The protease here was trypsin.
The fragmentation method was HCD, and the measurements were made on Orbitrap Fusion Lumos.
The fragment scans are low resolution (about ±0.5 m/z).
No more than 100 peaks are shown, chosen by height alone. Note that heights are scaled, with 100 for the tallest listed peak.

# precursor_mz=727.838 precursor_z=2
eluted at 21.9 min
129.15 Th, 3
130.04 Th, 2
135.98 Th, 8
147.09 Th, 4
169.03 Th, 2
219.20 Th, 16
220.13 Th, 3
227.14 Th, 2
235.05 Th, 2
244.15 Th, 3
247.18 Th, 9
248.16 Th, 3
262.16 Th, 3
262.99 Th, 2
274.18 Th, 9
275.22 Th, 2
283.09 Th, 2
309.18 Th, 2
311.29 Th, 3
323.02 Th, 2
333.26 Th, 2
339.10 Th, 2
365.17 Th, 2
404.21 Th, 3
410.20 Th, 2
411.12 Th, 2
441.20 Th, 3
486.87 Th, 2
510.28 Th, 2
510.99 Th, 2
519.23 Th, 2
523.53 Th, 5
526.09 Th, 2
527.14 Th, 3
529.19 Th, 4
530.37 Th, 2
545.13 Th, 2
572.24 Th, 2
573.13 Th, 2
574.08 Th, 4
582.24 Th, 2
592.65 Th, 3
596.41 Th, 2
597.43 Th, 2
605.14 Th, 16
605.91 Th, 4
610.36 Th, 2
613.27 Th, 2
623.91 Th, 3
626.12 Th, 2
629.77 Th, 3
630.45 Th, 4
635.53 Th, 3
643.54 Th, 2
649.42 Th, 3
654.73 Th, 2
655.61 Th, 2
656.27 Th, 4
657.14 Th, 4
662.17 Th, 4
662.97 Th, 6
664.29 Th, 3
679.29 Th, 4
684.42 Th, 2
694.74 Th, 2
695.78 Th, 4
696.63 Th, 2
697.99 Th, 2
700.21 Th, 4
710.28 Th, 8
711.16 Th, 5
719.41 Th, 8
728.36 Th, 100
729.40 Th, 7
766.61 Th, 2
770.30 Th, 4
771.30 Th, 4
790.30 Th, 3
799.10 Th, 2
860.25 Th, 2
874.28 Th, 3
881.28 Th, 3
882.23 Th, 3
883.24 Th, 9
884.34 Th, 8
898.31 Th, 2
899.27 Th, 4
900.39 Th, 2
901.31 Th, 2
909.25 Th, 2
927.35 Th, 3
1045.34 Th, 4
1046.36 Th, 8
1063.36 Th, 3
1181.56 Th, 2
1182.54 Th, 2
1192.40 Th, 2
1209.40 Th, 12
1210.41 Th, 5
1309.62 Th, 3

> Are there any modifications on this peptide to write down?
Negative.

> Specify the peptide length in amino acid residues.
Number of residues: 12.

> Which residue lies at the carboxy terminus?
Lysine (K).

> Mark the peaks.
605.14 [y10++] | 219.20 [a2] | 247.18 [b2] | 135.98 [imm. Y] | 523.53 [y9++] | 656.27 [y6] | 147.09 [y1] | 529.19 [a4] | 1045.34 [y9] | 770.30 [y7] | 404.21 [y4] | 244.15 [y2-H2O] | 129.15 [y1-H2O] | 262.16 [y2] | 898.31 [y8] | 519.23 [y5] | 410.20 [b3] | 333.26 [y3]

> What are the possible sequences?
{"FVYFQNHDAADK": "99%"}